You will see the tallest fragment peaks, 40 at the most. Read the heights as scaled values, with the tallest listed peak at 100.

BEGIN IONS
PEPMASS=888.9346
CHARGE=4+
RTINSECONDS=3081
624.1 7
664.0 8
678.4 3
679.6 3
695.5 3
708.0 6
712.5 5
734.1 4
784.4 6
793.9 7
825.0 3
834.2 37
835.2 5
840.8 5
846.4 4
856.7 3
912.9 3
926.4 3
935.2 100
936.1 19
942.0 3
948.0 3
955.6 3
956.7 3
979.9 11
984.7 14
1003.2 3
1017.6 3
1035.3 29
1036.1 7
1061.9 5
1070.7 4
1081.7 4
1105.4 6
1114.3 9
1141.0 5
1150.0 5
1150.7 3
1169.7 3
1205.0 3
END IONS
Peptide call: QVEEILSAEQQASATVPQEDNPHAIVVTDYDR
Match confidence: tentative
Could also be: none close
Measured neutral mass: 3551.709 Da
Explained peaks:
  712.5 b6
  834.2 b16-H2O++
  935.2 y16++
  979.9 y27-NH3+++ or y27-H2O+++
  984.7 y17++
  1035.3 y18++
  1070.7 y19++
  1114.3 y20++

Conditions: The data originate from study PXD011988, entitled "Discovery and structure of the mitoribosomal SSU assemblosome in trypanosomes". The sample analysed here came from Trypanosoma brucei brucei TREU927. Affinity-purified small subunit assembly intermediate of the Trypanosoma brucei mitochondrial ribosome was analysed by LC-MS/MS to inventory mitoribosomal proteins and maturation factors. The inventory supported a cryo-EM structure. No comparison groups are designed. Recorded for this sample: strain: TREU927; material: affinity-purified mitoribosomal small subunit assembly intermediate. Cleavage enzyme: trypsin. Run on LTQ Orbitrap Elite. Fragment tolerance: 0.5 m/z.